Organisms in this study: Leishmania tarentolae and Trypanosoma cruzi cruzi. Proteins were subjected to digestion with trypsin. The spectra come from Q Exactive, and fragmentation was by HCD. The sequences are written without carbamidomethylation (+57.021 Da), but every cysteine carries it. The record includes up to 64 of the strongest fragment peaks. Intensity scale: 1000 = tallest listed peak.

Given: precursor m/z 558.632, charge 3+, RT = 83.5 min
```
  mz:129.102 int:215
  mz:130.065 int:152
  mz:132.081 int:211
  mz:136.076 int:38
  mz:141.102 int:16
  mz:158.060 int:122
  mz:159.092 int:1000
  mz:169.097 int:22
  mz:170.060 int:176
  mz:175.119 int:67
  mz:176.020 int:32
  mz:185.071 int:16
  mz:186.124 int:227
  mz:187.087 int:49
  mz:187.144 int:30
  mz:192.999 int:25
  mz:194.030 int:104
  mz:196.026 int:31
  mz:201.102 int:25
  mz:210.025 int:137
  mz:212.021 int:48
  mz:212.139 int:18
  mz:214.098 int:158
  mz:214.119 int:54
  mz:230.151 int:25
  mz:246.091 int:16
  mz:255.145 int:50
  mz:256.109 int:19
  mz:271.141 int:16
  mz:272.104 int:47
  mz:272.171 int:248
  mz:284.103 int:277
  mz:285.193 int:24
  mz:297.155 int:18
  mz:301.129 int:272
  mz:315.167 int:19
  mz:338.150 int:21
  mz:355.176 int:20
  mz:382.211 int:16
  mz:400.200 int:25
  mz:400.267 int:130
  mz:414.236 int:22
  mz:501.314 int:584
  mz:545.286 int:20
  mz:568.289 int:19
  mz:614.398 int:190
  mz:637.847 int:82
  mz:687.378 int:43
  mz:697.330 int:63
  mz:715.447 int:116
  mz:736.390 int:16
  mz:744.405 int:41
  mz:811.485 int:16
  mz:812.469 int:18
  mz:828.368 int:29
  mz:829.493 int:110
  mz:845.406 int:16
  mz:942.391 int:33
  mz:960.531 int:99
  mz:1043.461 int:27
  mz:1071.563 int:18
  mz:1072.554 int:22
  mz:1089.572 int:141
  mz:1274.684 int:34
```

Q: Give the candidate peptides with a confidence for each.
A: WNVGKEMNTLTKPR (confidence 0.99)

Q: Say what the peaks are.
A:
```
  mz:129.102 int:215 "n/a"
  mz:130.065 int:152 "n/a"
  mz:132.081 int:211 "n/a"
  mz:136.076 int:38 "n/a"
  mz:141.102 int:16 "n/a"
  mz:158.060 int:122 "n/a"
  mz:159.092 int:1000 "imm. W"
  mz:169.097 int:22 "n/a"
  mz:170.060 int:176 "n/a"
  mz:175.119 int:67 "y1"
  mz:176.020 int:32 "n/a"
  mz:185.071 int:16 "n/a"
  mz:186.124 int:227 "int GK"
  mz:187.087 int:49 "n/a"
  mz:187.144 int:30 "n/a"
  mz:192.999 int:25 "n/a"
  mz:194.030 int:104 "n/a"
  mz:196.026 int:31 "n/a"
  mz:201.102 int:25 "n/a"
  mz:210.025 int:137 "n/a"
  mz:212.021 int:48 "n/a"
  mz:212.139 int:18 "int TK-H2O"
  mz:214.098 int:158 "n/a"
  mz:214.119 int:54 "int NV"
  mz:230.151 int:25 "int TK"
  mz:246.091 int:16 "int MN"
  mz:255.145 int:50 "y2-NH3"
  mz:256.109 int:19 "n/a"
  mz:271.141 int:16 "int NVG"
  mz:272.104 int:47 "n/a"
  mz:272.171 int:248 "y2"
  mz:284.103 int:277 "b2-NH3"
  mz:285.193 int:24 "int VGK"
  mz:297.155 int:18 "int GKE-H2O"
  mz:301.129 int:272 "b2"
  mz:315.167 int:19 "int GKE"
  mz:338.150 int:21 "n/a"
  mz:355.176 int:20 "n/a"
  mz:382.211 int:16 "n/a"
  mz:400.200 int:25 "b3"
  mz:400.267 int:130 "y3"
  mz:414.236 int:22 "int VGKE"
  mz:501.314 int:584 "y4"
  mz:545.286 int:20 "y9(2+)"
  mz:568.289 int:19 "b5-NH3"
  mz:614.398 int:190 "y5"
  mz:637.847 int:82 "y11(2+)"
  mz:687.378 int:43 "y12(2+)"
  mz:697.330 int:63 "b6-NH3"
  mz:715.447 int:116 "y6"
  mz:736.390 int:16 "n/a"
  mz:744.405 int:41 "y13(2+)"
  mz:811.485 int:16 "y7-H2O"
  mz:812.469 int:18 "y7-NH3"
  mz:828.368 int:29 "b7-NH3"
  mz:829.493 int:110 "y7"
  mz:845.406 int:16 "b7"
  mz:942.391 int:33 "n/a"
  mz:960.531 int:99 "y8"
  mz:1043.461 int:27 "b9-NH3"
  mz:1071.563 int:18 "y9-H2O"
  mz:1072.554 int:22 "y9-NH3"
  mz:1089.572 int:141 "y9"
  mz:1274.684 int:34 "y11"
```

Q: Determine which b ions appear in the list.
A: b2, b3 and b7.

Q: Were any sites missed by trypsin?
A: 1 missed: after K5.

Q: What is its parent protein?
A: Uncharacterized protein (LtaPh_3008400, A0A640KT07, Leishmania tarentolae), residues 135 to 148.

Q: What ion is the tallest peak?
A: m/z 159.092 is labelled imm. W, which refers to the immonium ion of tryptophan.